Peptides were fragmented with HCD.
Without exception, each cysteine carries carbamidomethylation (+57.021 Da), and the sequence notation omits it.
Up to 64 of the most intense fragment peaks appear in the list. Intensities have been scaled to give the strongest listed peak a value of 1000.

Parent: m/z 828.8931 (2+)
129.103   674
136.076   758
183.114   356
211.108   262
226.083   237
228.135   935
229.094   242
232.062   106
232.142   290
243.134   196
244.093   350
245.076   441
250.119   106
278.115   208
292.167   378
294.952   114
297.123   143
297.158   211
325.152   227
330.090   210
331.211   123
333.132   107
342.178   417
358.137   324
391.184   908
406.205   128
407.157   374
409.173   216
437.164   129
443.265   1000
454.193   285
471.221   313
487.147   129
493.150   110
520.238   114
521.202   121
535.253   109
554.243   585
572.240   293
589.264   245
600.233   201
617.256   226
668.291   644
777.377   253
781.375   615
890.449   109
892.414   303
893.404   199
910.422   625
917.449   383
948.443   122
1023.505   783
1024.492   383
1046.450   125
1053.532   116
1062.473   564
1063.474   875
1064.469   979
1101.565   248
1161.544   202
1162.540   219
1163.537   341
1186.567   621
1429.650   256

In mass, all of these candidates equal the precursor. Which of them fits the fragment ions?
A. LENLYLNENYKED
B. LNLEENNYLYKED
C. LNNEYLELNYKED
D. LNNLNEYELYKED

Candidate C, LNNEYLELNYKED. Matches among the b and y ions: 4 for A, 4 for B, 11 for C and 5 for D.

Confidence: almost certain
Ions assigned: 391.18 -> y3 | 554.24 -> y4 | 668.29 -> y5 | 781.38 -> y6 | 910.42 -> y7 | 1023.51 -> y8 | 1186.57 -> y9 | 1429.65 -> y11 | 228.14 -> b2 | 342.18 -> b3 | 471.22 -> b4 | 245.08 -> y2-H2O | 892.41 -> y7-H2O | 211.11 -> b2-NH3 | 325.15 -> b3-NH3 | 454.19 -> b4-NH3 | 617.26 -> b5-NH3 | 226.08 -> NE-H2O internal | 229.09 -> NN internal | 243.13 -> LE internal | 244.09 -> NE internal | 250.12 -> NY-CO internal | 278.12 -> NY internal | 292.17 -> YK internal | 358.14 -> NNE internal | 407.16 -> NEY internal | 520.24 -> NEYL internal | 521.20 -> NNEY internal | 535.25 -> NYKE internal | 136.08 -> Y immonium